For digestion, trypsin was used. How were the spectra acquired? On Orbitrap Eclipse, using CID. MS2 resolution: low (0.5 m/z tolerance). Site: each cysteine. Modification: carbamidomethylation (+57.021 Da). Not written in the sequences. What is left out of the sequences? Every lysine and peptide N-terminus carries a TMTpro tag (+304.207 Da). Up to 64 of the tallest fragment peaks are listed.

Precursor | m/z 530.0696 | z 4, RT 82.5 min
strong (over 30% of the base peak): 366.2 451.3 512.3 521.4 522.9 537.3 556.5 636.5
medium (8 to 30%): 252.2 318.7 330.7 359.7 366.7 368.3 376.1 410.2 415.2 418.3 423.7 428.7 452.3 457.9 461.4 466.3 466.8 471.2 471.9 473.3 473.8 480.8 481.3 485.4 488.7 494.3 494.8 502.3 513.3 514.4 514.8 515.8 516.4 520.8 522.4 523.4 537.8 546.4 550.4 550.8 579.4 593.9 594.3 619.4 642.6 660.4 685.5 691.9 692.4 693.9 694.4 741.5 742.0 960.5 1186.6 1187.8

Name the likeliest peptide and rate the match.
LQNADNILPVVNAK (0.99)

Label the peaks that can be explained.
y1 451.3
y7++ 522.9
b7++ 537.3
b4++ 366.2
y9++ or y3 636.5
b11++ 741.5
b10++ 691.9
y6++ 466.3
y2 522.4
y10++ 693.9
b8++ 593.9
b2 546.4
b8 1186.6
y3-NH3 619.4
b3 660.4
b1 418.3
y8++ 579.4
b9++ 642.6
y1 isotope 452.3
y4++ 368.3
b8 isotope 1187.8
b6 960.5

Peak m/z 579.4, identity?
Ion y8++ is the peak at m/z 579.4: the last 8 residues (ILPVVNAK), charge 2+.

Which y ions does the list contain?
y1, y2, y4, y6, y7, y8 and y10.